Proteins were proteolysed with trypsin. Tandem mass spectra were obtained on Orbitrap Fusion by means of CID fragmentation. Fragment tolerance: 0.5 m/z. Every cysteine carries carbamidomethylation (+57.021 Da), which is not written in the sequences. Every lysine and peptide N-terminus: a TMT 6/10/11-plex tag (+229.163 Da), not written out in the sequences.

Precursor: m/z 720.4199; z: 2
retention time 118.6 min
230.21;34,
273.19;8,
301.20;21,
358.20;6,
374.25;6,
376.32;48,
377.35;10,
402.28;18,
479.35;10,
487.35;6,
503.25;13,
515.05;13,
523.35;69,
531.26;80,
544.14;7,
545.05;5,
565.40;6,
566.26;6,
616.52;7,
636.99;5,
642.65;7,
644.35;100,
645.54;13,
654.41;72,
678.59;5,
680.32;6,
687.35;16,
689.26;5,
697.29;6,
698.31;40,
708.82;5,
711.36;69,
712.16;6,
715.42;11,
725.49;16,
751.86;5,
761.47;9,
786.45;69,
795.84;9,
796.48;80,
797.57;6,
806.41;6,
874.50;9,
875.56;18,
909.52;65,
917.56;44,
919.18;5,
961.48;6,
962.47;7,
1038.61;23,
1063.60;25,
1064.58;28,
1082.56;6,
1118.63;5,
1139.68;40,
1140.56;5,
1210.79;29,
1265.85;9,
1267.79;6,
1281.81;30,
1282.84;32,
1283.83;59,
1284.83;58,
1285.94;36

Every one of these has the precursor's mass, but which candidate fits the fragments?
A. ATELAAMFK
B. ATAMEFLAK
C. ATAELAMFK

Candidate A, ATELAAMFK. Matched b and y ions by option: 16 for A, 6 for B and 12 for C.

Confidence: very strong, 99%
Annotated peaks:
a1	273.19
b1	301.20
y1-H2O	358.20
a2	374.25
y1	376.32
y1+i	377.35
b2	402.28
a3	503.25
y2	523.35
b3	531.26
b4	644.35
b4+i	645.54
y3	654.41
b5-H2O	697.29
precursor-H2O^2	711.36
b5	715.42
y4	725.49
b6	786.45
y5	796.48
y5+i	797.57
y6	909.52
b7	917.56
y7	1038.61
b8	1064.58
y8	1139.68
y8+i	1140.56